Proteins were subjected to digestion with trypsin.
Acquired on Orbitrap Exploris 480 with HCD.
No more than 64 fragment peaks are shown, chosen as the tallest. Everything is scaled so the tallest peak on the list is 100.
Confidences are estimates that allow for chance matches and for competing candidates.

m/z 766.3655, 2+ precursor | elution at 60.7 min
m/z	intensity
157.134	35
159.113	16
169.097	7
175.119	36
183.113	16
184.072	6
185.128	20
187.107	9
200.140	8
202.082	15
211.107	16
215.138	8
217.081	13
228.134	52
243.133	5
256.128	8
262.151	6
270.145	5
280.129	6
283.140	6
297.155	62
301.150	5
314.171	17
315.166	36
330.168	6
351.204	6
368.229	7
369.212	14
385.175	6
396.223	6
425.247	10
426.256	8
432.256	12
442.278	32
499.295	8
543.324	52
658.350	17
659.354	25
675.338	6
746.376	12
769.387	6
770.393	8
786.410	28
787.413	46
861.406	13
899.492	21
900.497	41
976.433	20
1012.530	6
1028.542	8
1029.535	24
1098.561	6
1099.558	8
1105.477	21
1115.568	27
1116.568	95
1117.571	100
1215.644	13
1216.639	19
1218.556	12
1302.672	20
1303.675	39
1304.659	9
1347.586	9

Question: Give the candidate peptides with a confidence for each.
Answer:
#1 AIELEDDAQDAVSR (confidence 0.99)

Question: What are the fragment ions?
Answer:
157.134 → a2
175.119 → y1
185.128 → b2
262.151 → y2
314.171 → b3
432.256 → y4
675.338 → y6
746.376 → y7
861.406 → y8
976.433 → y9
1105.477 → y10
1218.556 → y11

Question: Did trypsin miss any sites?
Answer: It has none.